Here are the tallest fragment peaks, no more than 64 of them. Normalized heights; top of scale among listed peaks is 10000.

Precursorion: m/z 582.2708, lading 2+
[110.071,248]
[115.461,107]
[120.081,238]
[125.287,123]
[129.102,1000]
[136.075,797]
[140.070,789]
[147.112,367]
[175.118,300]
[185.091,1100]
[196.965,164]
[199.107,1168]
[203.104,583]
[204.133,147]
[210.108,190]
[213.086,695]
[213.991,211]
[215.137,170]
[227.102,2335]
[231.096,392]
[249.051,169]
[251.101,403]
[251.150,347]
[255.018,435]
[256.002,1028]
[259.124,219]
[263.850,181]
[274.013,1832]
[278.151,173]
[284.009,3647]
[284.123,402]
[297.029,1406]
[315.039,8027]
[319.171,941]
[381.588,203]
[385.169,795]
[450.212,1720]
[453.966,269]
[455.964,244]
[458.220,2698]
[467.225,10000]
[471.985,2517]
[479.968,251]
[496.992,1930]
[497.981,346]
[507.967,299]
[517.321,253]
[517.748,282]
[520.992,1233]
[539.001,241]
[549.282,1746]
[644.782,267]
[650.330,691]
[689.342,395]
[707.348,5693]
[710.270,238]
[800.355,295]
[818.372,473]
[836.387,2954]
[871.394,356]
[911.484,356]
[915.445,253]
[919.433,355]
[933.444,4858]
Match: ETPEGTVMSGR (prob. 0.99)
Modified residues: none
Elemental formula: C46H78N14O19S
Calculated mass: 1162.5288 Da
Error: -1.5 ppm
Intensity explained: 54%
Bond coverage: 9 of 10
Neutral mass: 1162.527 Da
Order not shown by the fragments: S9-G10
Fragment ions:
  175.118 y1
  199.107 internal TP
  203.104 a2
  213.086 b2-H2O
  227.102 internal PE
  231.096 b2
  284.123 internal PEG
  319.171 y3
  385.169 internal TPEG
  450.212 y4
  458.220 y9-H2O++
  467.225 y9++
  517.748 y10++
  549.282 y5
  650.330 y6
  689.342 y7-H2O
  707.348 y7
  818.372 y8-H2O
  836.387 y8
  915.445 y9-H2O
  933.444 y9

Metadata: The sample was prepared from Homo sapiens. Protease for the digest: trypsin. Fragmented using HCD.